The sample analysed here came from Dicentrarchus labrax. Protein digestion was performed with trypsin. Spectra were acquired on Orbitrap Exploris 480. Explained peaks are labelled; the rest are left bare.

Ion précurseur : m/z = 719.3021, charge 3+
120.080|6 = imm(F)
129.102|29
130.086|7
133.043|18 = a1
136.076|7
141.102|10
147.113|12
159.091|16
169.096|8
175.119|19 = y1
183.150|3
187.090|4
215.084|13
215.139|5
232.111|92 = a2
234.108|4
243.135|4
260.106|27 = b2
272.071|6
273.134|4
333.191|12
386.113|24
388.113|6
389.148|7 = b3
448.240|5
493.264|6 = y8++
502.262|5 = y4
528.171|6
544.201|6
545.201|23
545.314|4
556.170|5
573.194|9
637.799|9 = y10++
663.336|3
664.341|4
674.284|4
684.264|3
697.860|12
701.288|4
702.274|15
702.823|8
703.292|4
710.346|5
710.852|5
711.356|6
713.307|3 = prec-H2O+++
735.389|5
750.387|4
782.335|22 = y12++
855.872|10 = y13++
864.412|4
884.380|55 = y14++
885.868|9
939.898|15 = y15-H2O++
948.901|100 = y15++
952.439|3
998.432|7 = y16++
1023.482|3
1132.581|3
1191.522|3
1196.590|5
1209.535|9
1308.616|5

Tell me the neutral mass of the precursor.
Result 2154.884 Da; calc: (m/z − 1.00728) × 3.

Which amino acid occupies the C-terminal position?
Arginine, R.

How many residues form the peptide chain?
The peptide is 17 residues long.

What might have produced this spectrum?
C[+57.0215]VEGFC[+57.0215]EC[+57.0215]ENRVNPTER, probability 0.99

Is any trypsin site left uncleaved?
1; cleavage was missed after R11.

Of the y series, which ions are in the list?
y1, y4, y8, y10, y12, y13, y14, y15 and y16.

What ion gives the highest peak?
m/z 948.901 is identified as y15++, representing the last 15 residues (EGFCECENRVNPTER), charge 2+.